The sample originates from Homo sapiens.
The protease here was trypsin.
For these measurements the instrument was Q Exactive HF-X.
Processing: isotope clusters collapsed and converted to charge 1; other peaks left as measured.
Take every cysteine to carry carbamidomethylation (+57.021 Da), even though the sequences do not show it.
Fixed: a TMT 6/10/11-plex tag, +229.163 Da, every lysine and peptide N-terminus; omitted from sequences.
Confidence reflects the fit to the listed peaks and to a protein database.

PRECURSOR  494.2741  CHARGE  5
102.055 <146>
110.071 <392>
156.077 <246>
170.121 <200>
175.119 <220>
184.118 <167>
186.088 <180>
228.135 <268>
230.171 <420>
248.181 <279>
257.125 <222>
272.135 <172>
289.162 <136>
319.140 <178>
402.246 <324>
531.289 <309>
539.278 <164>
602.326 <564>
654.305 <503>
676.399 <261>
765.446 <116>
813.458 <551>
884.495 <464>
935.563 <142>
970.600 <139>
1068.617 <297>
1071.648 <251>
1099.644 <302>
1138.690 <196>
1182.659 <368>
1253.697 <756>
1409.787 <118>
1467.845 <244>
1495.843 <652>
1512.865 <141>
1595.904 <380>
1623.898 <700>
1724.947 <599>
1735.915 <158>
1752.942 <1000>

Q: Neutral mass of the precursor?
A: The calculation (m/z − 1.00728) × 5 returns 2466.334 Da.

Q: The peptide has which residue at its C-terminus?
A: R, that is, arginine.

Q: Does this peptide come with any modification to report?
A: No.

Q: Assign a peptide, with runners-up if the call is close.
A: HGDDLRNTKQEIAEINR
Probability correct: 0.99
Other possibilities: none

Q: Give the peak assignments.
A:
imm E 102.055
imm H 110.071
y1 175.119
b1(2+) 184.118
internal-IN 228.135
tag ion 230.171
y2-NH3 272.135
y2 289.162
y3 402.246
y4 531.289
b3 539.278
y5 602.326
b4 654.305
a9 1467.845
b9 1495.843
a10 1595.904
b10 1623.898
a11 1724.947
b11-NH3 1735.915
b11 1752.942

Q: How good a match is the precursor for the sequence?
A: The m/z should be 494.2742 in theory, so the error is -0.1 ppm.

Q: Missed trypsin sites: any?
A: The missed-cleavage count is 2, with no cut after R6 and K9.